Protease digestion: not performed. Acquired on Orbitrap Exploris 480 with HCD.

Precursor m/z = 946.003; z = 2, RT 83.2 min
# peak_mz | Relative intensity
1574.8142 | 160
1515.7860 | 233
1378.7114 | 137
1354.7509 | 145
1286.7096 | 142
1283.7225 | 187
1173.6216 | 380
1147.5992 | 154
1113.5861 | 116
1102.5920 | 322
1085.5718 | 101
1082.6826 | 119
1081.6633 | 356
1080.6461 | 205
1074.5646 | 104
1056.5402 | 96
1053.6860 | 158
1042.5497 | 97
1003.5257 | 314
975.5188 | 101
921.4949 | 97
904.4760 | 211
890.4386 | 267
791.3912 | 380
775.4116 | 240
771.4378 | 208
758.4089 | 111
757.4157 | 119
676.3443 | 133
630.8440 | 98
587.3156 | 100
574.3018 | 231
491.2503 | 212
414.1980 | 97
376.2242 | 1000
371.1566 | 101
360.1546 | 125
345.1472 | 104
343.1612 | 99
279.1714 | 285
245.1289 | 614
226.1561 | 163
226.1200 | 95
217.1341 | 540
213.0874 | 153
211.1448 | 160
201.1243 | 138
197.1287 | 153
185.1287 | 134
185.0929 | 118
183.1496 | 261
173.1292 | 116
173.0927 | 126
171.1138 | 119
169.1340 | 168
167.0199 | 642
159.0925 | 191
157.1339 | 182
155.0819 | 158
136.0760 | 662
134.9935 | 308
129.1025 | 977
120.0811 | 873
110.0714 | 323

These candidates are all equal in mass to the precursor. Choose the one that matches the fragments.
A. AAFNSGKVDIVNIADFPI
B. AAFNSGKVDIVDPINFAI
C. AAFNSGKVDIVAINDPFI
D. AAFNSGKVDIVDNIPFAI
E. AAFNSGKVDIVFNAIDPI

C
Matched b and y ions stand at 8 for A, 5 for B, 12 for C, 5 for D and 5 for E.

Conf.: 99%
What each peak is:
y3 376.2242
immonium F 120.0811
b12 1173.6216
b11 1102.5920
b10 1003.5257
y2 279.1714
b9 890.4386
b8 775.4116
b15 1515.7860
y4 491.2503
b13 1286.7096
b7 676.3443
DPF internal 360.1546
b11-NH3 1085.5718
b12 2+ 587.3156
IND internal 343.1612
AIND internal 414.1980